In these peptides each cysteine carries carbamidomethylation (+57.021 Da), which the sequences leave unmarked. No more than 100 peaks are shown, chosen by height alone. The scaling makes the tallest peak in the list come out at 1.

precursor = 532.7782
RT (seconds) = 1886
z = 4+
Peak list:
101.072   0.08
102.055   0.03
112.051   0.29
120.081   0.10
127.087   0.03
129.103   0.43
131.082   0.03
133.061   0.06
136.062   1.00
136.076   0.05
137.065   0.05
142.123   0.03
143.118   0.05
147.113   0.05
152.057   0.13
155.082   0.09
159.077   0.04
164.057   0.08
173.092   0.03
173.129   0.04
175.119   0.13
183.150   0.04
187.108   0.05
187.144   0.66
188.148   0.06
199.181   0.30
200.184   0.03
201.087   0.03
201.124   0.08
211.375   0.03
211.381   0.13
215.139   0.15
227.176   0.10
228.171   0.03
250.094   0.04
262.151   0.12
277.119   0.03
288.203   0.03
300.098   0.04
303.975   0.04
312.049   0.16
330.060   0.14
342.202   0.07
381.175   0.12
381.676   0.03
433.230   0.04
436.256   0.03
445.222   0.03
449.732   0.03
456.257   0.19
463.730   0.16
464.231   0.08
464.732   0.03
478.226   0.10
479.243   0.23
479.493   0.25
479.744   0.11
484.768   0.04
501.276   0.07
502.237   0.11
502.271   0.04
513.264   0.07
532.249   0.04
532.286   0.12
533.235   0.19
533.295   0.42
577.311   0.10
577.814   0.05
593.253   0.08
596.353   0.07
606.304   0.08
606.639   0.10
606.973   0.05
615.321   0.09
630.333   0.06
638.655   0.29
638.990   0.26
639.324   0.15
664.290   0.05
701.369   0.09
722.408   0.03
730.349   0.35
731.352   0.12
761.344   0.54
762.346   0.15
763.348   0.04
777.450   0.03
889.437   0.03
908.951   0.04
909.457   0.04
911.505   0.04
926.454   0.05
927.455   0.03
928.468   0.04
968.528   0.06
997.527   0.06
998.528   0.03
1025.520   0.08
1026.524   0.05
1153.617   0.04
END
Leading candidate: TLP[+15.9949]GM[+15.9949]NRPIQVKPADSESR (50%); TLPGM[+15.9949]NRP[+15.9949]IQVKPADSESR (15%); TLP[+15.9949]GMNRP[+15.9949]IQVKPADSESR (5%)
Precursor neutral mass: 2127.084 Da
Ion assignments (best match):
ion	m/z
immonium Q	101.07
immonium E	102.06
y(1)	175.12
a(2)	187.14
a(2) isotope	188.15
b(2)	215.14
y(2)	262.15
y(7)^2	381.18
y(7)^2 isotope	381.68
y(8)^2	445.22
y(4)	478.23
y(17)^4	479.24
y(17)^4 isotope	479.49
y(17)^4 2nd isotope	479.74
y(5)	593.25
y(17)^3	638.66
y(17)^3 isotope	638.99
y(17)^3 2nd isotope	639.32
y(6)	664.29
y(7)	761.34
y(7) isotope	762.35
y(7) 2nd isotope	763.35
y(8)	889.44

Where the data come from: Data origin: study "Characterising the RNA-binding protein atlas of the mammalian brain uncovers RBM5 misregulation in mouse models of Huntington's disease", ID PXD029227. Species of origin: Mus musculus. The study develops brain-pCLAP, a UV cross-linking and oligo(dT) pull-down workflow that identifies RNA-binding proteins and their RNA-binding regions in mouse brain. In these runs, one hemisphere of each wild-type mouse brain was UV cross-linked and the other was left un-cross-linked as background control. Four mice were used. Brain hemispheres were dissociated to single cells, UV254-cross-linked or not, lysed in GndHCl and LysC-digested. Lysates were pre-cleared with empty beads (some samples), pulled down with oligo(dT), RNase-treated and trypsin-digested. Peptides were desalted on SCX/C18 StageTips and run by nanoLC-MS/MS on a Q Exactive HF with HCD DDA top12. Conditions of this sample: material: brain hemisphere dissociated cells; genotype: wild type (R6/2 littermate); treatment: UV cross-linked (254 nm); extract: oligo(dT) pull-down of RNA-bound peptides; method: Q Exactive HF, C18 nanoLC, DDA. The proteins underwent trypsin digestion. Method used for fragmentation: HCD.